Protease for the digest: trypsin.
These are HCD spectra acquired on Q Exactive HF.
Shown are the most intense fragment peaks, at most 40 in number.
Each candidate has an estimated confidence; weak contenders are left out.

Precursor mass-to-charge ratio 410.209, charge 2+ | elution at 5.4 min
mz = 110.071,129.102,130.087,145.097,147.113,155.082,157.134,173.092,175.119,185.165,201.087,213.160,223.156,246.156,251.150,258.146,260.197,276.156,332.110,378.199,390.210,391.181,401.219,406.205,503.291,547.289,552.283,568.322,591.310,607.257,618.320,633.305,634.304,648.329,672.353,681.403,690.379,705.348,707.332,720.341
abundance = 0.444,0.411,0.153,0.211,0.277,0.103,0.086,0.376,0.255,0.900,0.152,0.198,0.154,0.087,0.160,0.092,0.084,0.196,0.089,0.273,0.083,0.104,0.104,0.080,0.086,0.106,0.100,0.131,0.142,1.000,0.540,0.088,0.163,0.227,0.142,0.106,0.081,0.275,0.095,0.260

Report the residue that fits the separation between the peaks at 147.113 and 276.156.
Here the gap is 129.043, a match for glutamate (E) with its residue mass of 129.043.

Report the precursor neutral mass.
First m/z − 1.00728, then × 2: 818.403 Da.

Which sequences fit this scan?
VISEDEK 98%

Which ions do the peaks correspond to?
129.10 = y1-H2O+ | 130.09 = y1-NH3+ | 147.11 = y1+ | 185.17 = a2+ | 213.16 = b2+ | 258.15 = y2-H2O+ | 276.16 = y2+ | 332.11 = internal SED | 391.18 = y3+ | 607.26 = y5+ | 720.34 = y6+

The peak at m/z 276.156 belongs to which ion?
m/z 276.156 corresponds to y2+, i.e. the last 2 residues (EK), charge 1+.

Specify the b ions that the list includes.
b2.

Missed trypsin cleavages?
Zero missed sites.

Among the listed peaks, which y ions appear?
y1, y2, y3, y5 and y6.